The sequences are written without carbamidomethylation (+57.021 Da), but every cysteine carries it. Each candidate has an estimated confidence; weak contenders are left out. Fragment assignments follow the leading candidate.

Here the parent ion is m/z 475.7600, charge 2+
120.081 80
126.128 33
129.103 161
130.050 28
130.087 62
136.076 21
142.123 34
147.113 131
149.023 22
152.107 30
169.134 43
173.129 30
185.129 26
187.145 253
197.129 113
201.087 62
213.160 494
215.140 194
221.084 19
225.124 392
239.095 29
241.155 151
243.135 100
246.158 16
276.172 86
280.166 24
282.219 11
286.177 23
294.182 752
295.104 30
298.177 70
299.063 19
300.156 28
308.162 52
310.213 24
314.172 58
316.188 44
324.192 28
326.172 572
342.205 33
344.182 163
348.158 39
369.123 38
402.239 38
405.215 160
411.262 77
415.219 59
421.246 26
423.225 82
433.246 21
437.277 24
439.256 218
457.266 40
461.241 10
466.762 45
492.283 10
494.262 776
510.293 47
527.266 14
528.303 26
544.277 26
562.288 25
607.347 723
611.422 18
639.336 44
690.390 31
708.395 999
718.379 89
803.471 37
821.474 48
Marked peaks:
ion	m/z
immonium F	120.081
y1-H2O	129.103
b1	130.050
y1-NH3	130.087
y1	147.113
int IA	185.129
int AE	201.087
a2	215.140
b2-H2O	225.124
b2	243.135
y2-H2O	276.172
int TIA	286.177
y2	294.182
int IAE	314.172
a3	316.188
b3-H2O	326.172
b3	344.182
int AEF	348.158
y7-H2O++	402.239
y3-H2O	405.215
int TIAE	415.219
y3	423.225
b4-H2O	439.256
b4	457.266
int IAEF	461.241
precursor-H2O++	466.762
y4	494.262
b5-H2O	510.293
b5	528.303
y5	607.347
b6-H2O	639.336
y6-H2O	690.390
y6	708.395
y7-H2O	803.471
y7	821.474
Best candidate: [Acetyl]-SLTIAEFK (fairly high, 90%)
Error: -6.9 ppm
Backbone bonds with an ion: 7 of 7
From protein: Tubulin-folding cofactor B (TBCB, Q99426)
Position in protein: 31-38
Organism: Homo sapiens
Precursor neutral mass: 949.505 Da

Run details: The biological source of the sample is Homo sapiens. Proteins were subjected to digestion with trypsin. Precursors were fragmented using HCD.